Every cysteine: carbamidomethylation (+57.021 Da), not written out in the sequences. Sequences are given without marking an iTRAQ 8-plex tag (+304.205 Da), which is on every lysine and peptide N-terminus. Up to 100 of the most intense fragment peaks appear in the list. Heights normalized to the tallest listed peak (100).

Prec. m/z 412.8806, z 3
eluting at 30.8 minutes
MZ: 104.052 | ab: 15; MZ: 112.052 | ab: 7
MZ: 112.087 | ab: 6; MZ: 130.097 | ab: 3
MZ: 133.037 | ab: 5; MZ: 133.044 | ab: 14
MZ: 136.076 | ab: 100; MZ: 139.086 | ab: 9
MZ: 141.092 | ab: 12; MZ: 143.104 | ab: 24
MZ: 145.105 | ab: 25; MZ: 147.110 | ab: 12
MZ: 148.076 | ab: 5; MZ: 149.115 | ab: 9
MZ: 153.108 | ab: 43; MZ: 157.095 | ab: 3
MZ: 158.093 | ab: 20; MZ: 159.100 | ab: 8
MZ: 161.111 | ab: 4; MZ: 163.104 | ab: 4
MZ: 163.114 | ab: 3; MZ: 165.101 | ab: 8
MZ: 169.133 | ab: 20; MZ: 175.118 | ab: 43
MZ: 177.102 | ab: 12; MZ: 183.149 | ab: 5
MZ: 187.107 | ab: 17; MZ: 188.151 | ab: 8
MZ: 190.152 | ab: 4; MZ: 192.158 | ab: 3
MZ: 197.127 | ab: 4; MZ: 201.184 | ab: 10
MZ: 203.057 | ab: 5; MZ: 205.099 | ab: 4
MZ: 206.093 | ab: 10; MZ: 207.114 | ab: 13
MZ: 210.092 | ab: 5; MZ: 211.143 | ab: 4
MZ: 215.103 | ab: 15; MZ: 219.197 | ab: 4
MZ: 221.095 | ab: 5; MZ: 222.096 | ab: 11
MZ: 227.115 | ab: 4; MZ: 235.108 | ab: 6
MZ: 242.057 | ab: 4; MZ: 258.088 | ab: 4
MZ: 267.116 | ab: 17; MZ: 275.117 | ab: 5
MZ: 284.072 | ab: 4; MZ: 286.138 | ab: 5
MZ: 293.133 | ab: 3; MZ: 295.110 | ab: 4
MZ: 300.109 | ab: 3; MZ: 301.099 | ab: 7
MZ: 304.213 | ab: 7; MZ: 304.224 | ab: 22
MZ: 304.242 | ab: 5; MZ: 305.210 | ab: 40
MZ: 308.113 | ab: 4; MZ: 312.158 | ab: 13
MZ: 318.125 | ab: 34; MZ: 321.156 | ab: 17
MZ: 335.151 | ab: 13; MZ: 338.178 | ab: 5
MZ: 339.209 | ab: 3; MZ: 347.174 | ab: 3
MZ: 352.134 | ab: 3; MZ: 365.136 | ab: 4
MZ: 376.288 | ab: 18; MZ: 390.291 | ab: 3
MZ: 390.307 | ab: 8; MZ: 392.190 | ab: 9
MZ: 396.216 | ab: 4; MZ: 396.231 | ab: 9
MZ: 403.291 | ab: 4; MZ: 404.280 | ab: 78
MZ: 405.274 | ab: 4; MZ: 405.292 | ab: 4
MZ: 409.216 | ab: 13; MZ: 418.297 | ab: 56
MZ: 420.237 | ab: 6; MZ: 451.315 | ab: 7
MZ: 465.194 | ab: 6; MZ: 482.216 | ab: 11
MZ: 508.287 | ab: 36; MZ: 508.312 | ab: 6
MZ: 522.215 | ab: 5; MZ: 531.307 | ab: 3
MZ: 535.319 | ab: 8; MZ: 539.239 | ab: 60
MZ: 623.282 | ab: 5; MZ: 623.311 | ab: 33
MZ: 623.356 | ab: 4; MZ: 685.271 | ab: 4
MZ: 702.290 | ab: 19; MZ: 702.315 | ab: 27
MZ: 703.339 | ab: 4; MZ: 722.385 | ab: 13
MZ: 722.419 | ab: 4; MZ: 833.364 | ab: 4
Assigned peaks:
- Y immonium, 136.076
- b1, 404.280
- y4, 539.239
- y1, 175.118
- whole tag, 305.210
- y2-NH3, 318.125
- y1-NH3, 158.093
- a1, 376.288
- M immonium, 104.052
- C(cam) immonium, 133.044
- y2, 335.151
- y3, 482.216
- b2, 535.319
- R-NH3 immonium, 112.087
- y3-NH3, 465.194
- y4-NH3, 522.215
- y5-NH3, 685.271
- internal MYG, 352.134
Best candidate: VMYGFCR, probability 90%
Molecular formula: C48[13C]7H85N14[15N]O13S2
Calculated mass: 1235.6098 Da
Precursor error: +8.2 ppm
Backbone bonds with an ion: 6 of 6
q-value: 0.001
Observed mass: 1235.620 Da

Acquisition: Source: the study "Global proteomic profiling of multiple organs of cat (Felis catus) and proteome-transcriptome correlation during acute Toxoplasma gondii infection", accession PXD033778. Biological source: Felis catus. Recorded for this sample: time: 7 days post-infection. Digestion protease: trypsin. Which instrument? TripleTOF 5600.